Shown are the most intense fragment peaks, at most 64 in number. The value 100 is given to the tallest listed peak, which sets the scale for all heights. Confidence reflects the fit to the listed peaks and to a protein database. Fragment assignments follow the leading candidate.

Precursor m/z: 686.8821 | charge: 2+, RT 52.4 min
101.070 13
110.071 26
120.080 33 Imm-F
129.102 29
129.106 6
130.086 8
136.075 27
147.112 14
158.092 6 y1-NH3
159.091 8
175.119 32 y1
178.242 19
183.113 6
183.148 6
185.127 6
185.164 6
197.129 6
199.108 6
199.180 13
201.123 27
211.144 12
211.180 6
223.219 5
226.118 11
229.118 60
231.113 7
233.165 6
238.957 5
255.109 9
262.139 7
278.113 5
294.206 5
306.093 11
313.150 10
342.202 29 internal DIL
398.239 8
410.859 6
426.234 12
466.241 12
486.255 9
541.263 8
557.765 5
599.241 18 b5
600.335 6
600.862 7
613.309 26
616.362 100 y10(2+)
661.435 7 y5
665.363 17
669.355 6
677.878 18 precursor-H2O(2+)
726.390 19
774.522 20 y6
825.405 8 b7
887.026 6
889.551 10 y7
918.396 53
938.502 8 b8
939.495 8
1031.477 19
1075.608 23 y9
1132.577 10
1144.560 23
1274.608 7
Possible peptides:
  (+26)-DRGEDILLLFR | 80%
Precursor neutral mass: 1371.750 Da

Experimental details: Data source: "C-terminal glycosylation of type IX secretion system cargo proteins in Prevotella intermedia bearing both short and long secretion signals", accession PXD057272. The biological source of the sample is Prevotella intermedia ATCC 25611 = DSM 20706. The sample: strain: ATCC 25611; medium: brain-heart infusion and tryptic soy broth with hemin, vitamin K and cysteine; time: 24 h growth. Proteins were cut into peptides with trypsin. Measured on Orbitrap Fusion Lumos.